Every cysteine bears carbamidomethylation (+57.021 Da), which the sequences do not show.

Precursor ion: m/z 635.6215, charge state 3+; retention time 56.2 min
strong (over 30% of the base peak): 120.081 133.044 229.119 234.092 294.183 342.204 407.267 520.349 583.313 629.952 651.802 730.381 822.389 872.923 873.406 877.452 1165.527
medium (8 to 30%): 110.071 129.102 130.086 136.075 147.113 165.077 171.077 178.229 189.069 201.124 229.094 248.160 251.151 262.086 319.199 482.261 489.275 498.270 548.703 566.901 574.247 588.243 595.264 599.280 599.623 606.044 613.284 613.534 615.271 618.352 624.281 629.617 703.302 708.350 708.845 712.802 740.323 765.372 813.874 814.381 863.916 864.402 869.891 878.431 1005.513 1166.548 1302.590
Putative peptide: CTNNIHCQFFTYATK [very strong, 99%]
Modified residues: only the fixed ones
Formula: C83H121N23O25S2
Theoretical neutral mass: 1903.8345 Da
Error: +4.3 ppm
Share of listed intensity explained: 58%
Backbone bonds with an ion: 14 of 14
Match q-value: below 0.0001
Precursor neutral mass: 1903.843 Da
Order not fixed by the main ion series: none
Fragment matches: 110.071 Imm-H; 120.081 Imm-F; 129.102 y1-H2O; 130.086 y1-NH3; 133.044 a1; 136.075 Imm-Y; 147.113 y1; 229.094 int NN; 234.092 a2; 248.160 y2; 251.151 int IH; 262.086 b2; 319.199 y3; 482.261 y4; 583.313 y5; 588.243 b9^2+; 629.617 prec-H2O^3+; 629.952 prec-NH3^3+; 651.802 y10^2+; 703.302 b11-H2O^2+; 708.350 y11^2+; 708.845 y11^2+ M+1; 730.381 y6; 740.323 b6; 765.372 y12^2+; 813.874 y13-NH3^2+; 814.381 y13-NH3^2+ M+1; 822.389 y13^2+; 863.916 y14-H2O^2+; 864.402 y14-NH3^2+; 872.923 y14^2+; 877.452 y7; 1005.513 y8; 1165.527 y9; 1302.590 y10

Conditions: The protease here was trypsin. Instrument: Orbitrap Fusion Lumos (fragmentation by HCD).